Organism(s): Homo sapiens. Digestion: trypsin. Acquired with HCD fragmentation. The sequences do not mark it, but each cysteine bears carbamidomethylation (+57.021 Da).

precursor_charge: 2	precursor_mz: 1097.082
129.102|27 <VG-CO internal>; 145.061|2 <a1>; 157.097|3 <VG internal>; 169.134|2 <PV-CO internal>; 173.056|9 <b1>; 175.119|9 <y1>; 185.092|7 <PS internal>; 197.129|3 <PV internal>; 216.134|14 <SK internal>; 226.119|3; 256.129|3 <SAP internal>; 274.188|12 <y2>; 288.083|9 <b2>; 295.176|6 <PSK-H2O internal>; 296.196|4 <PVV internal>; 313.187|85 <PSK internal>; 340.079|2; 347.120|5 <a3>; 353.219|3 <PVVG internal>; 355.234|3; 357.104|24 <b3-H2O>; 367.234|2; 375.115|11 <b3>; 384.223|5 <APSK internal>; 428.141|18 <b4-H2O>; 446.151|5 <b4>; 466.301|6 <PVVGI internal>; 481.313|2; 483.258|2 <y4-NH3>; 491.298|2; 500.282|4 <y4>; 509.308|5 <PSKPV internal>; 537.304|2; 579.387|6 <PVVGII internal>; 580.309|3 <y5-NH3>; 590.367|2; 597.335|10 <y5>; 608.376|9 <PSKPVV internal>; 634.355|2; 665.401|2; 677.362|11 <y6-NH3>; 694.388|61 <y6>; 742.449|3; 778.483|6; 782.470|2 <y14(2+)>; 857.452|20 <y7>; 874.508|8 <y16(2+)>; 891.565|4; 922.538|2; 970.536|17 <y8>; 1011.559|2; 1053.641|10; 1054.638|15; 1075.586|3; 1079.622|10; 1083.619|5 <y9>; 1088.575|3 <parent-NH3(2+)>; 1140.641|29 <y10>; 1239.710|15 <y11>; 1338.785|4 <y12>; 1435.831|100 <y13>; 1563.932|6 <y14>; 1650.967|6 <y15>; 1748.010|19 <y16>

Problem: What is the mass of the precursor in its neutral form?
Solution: Mass (neutral) 2192.149 Da, computed as (m/z − 1.00728) × 2.

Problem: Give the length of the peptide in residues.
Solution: A total of 20 residues.

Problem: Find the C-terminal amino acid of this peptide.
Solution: Arginine, symbol R.

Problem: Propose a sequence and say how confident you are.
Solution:
  (carb)-EDSAPSKPVVGIIYPPPEVR (0.99)

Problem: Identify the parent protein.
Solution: Splicing factor 3A subunit 1 (SF3A1, Q15459), residues 31 to 50.

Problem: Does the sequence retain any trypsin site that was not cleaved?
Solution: No site was missed.